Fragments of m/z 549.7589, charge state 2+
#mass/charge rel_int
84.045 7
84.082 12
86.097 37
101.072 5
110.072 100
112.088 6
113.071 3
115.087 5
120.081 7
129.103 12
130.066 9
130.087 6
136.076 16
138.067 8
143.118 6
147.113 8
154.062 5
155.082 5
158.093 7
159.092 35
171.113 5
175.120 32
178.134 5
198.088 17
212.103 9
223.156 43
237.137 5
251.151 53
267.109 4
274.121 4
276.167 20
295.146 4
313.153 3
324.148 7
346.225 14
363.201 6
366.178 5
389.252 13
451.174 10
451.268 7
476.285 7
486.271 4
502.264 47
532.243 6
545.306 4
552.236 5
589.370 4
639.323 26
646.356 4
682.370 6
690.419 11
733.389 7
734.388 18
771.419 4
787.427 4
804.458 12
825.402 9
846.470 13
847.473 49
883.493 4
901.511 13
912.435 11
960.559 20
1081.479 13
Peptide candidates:
1. WSWHPETR (99%)
Elemental formula: C51H67N15O13
Bond coverage: 6 of 7
From protein: glycogen phosphorylase (malP, A0ABY3YXX4)
Species: Streptomyces rimosus
Precursor neutral mass: 1097.503 Da
Order not shown by the fragments: P5-E6
Marked peaks: y_1 at 175.120 | y_2 at 276.167 | y_4 at 502.264 | y_5 at 639.323 | y_6 at 825.402 | y_7 at 912.435 | b_2 at 274.121 | y_1-NH3 at 158.093 | imm(E-H2O) at 84.045 | imm(H) at 110.072 | imm(R-NH3) at 112.088 | imm(W) at 159.092

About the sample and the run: The material is from Streptomyces rimosus subsp. rimosus. Sample conditions: material: cells. Enzymatic digestion was performed using trypsin. These spectra were measured on Q Exactive HF. The software merged each recognised isotope cluster into one peak at charge 1.